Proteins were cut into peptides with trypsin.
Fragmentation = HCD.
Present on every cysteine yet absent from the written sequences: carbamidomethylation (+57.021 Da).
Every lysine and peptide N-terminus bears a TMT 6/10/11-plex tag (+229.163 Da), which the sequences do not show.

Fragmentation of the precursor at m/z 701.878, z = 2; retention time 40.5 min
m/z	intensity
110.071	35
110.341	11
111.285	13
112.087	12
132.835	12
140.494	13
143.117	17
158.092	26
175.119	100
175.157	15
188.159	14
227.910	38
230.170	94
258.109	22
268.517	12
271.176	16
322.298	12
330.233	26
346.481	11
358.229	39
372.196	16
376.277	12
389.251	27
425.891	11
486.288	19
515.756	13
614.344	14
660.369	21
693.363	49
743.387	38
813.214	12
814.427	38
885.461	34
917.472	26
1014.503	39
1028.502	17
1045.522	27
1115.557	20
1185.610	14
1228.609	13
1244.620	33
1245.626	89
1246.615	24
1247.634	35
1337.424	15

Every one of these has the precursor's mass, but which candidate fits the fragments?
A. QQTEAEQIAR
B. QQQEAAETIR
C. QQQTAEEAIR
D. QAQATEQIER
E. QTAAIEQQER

B
In terms of matched b and y ions, the counts are 5 for A, 13 for B, 7 for C, 3 for D and 3 for E.

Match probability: 99%
Peak labels: 175.119 = y1, 230.170 = intact tag, 693.363 = precursor-NH3++, 358.229 = b1, 1014.503 = b7, 814.427 = b5, 743.387 = b4, 885.461 = b6, 1045.522 = y9, 389.251 = y3, 917.472 = y8, 330.233 = a1, 158.092 = y1-NH3, 258.109 = internal QE, 660.369 = y6, 1115.557 = b8, 486.288 = b2, 1028.502 = y9-NH3, 271.176 = y2-NH3, 614.344 = b3, 112.087 = immonium R-NH3